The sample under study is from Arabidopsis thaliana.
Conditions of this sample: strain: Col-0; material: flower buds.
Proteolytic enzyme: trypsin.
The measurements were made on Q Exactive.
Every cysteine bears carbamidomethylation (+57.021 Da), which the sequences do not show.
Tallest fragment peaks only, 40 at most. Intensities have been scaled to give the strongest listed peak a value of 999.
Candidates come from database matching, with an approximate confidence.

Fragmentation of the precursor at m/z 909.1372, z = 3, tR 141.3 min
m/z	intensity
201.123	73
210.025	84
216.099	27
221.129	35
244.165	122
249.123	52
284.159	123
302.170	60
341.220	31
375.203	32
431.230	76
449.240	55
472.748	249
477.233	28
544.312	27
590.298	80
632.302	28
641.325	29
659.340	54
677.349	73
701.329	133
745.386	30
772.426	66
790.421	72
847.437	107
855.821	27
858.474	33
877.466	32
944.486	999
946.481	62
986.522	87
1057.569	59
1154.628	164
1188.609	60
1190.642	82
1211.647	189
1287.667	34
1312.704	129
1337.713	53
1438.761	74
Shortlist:
1. SLTFLDLSFNQFTGPIPGSLSQMPK - 99%
Modified residues: none | Theoretical neutral mass: 2724.3833 Da | Intensity explained: 76% | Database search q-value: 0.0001 | Precursor neutral mass: 2724.390 Da | Stretches of unproven order: S1-L2, L5-D6, L7-S8, F9-F12, G18-L20, S21-Q22, P24-K25
Annotated peaks:
201.123	73	b2
210.025	84	?
216.099	27	internal SQ
221.129	35	internal TF-CO
244.165	122	y2
249.123	52	internal TF
284.159	123	b3-H2O
302.170	60	b3
341.220	31	?
375.203	32	y3
431.230	76	b4-H2O
449.240	55	b4
472.748	249	y9++
477.233	28	internal TFLD
544.312	27	b5-H2O
590.298	80	y5
632.302	28	?
641.325	29	?
659.340	54	b6-H2O
677.349	73	b6
701.329	133	?
745.386	30	?
772.426	66	b7-H2O
790.421	72	?
847.437	107	y8
855.821	27	?
858.474	33	?
877.466	32	b8
944.486	999	y9
946.481	62	?
986.522	87	?
1057.569	59	y10
1154.628	164	y11
1188.609	60	?
1190.642	82	?
1211.647	189	y12
1287.667	34	?
1312.704	129	y13
1337.713	53	?
1438.761	74	?